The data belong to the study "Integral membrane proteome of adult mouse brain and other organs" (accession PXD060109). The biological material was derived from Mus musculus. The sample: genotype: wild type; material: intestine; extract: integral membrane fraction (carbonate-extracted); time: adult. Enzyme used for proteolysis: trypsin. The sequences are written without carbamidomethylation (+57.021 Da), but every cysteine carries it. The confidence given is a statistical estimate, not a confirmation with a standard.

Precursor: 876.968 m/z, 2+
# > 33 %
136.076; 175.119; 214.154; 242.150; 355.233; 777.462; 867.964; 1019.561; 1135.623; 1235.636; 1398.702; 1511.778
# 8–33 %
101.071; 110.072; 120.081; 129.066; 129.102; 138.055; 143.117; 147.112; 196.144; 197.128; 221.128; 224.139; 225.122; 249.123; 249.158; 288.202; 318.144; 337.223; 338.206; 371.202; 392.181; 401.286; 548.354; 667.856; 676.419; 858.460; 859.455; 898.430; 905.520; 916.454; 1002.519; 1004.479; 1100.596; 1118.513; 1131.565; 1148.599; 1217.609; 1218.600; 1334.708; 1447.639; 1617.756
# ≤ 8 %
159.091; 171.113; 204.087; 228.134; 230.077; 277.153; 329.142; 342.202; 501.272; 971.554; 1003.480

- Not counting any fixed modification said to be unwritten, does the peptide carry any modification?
  None to report.

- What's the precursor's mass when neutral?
  Neutral mass: 1751.921 Da; formula: (m/z − 1.00728) × 2.

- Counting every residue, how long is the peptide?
  Peptide length = 15 residues.

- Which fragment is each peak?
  {"101.07": "a1", "120.08": "imm F", "129.07": "internal GA", "136.08": "imm Y", "175.12": "y1", "214.15": "a2", "224.14": "b2-H2O", "225.12": "b2-NH3", "242.15": "b2", "249.16": "internal LY-CO", "277.15": "internal LY", "288.20": "y2", "337.22": "b3-H2O", "338.21": "b3-NH3", "355.23": "b3", "401.29": "y3", "501.27": "b4-NH3", "548.35": "y4", "676.42": "y6", "777.46": "y7", "867.96": "parent-H2O++", "905.52": "y8", "1019.56": "y9", "1148.60": "y10", "1218.60": "y11-NH3", "1235.64": "y11", "1398.70": "y12", "1511.78": "y13"}

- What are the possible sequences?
  QLLYSENQTGAFLIR, 99%

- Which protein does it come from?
  Tyrosine-protein kinase FRK (Frk, Q922K9), residues 136 to 150 (shared; other genes: 1).

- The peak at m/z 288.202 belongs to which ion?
  Assignment for m/z 288.202: y2, i.e. the last 2 residues (IR), charge 1+.